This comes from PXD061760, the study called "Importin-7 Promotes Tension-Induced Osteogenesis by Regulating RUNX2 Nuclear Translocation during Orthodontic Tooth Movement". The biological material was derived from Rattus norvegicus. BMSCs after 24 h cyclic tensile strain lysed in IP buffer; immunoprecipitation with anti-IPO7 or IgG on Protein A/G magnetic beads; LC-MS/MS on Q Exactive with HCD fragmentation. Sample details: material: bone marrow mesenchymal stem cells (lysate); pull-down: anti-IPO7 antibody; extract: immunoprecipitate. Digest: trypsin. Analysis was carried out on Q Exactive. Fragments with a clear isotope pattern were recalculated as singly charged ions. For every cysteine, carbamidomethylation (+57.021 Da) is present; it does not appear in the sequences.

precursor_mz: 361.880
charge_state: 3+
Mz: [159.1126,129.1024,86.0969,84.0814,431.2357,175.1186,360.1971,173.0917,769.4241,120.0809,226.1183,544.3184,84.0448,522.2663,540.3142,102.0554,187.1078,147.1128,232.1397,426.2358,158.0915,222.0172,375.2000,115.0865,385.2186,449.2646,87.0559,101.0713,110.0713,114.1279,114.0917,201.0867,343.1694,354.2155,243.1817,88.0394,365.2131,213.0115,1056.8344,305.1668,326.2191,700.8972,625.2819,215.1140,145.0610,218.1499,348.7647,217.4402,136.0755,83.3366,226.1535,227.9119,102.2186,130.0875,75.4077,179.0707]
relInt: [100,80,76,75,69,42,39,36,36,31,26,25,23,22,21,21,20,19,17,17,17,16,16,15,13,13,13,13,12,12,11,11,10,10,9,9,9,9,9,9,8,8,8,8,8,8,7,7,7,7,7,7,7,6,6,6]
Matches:
1. SVKPQLAQGR, 0.99
Precursor neutral mass: 1082.618 Da | Order not shown by the fragments: S1-V2, P4-Q5
Explained peaks:
84.0448: imm. Q-NH3
84.0814: imm. K-NH3
86.0969: imm. L/I
101.0713: imm. Q
158.0915: y1-NH3
159.1126: a2
175.1186: y1
187.1078: b2
215.1140: y2-NH3
226.1183: PQ internal
226.1535: KP internal
232.1397: y2
343.1694: y3-NH3
354.2155: KPQ internal
360.1971: y3
385.2186: y7^2+
431.2357: y4
449.2646: y8^2+
540.3142: b5
544.3184: y5
769.4241: y7